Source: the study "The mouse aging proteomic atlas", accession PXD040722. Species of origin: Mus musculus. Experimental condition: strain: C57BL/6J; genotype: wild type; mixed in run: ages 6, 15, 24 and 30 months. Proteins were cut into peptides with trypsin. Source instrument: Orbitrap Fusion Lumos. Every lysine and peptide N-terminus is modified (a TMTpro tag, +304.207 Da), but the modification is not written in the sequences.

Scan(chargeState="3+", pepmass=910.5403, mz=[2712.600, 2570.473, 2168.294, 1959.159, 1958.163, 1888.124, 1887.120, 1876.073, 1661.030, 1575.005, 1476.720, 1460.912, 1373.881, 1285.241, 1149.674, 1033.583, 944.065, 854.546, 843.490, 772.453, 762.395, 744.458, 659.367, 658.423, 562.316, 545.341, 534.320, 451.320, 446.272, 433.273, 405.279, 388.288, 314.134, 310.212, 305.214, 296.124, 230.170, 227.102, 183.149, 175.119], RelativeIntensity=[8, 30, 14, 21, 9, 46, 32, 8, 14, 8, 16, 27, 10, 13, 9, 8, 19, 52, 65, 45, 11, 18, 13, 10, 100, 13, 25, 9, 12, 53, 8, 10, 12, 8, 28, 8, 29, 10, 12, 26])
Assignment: QEPIAPESISSKPVIVTGLR (confident)
Modifications: only the fixed ones
Chemical formula: C110[13C]14H211N27[15N]4O36
Monoisotopic mass: 2728.5984 Da
Backbone bonds with an ion: 13 of 19
Stretches of unproven order: P6-E7, S8-I9, S11-K12, P13-V14, T17-L19
Fragment matches: 175.119 y1+, 446.272 y4+, 545.341 y5+, 658.423 y6+, 854.546 y8+, 1373.881 y10+, 1460.912 y11+, 1661.030 y13+, 1887.120 y15+, 944.065 y15++, 1958.163 y16+, 2168.294 y18+, 433.273 b1+, 562.316 b2+, 659.367 b3+, 772.453 b4+, 843.490 b5+, 1876.073 b12+, 405.279 a1+, 534.320 a2+, 744.458 a4+, 227.102 int. EP, 296.124 int. PES-H2O, 310.212 int. PVI, 314.134 int. PES, 305.214 intact tag, 1888.124 y15+ iso1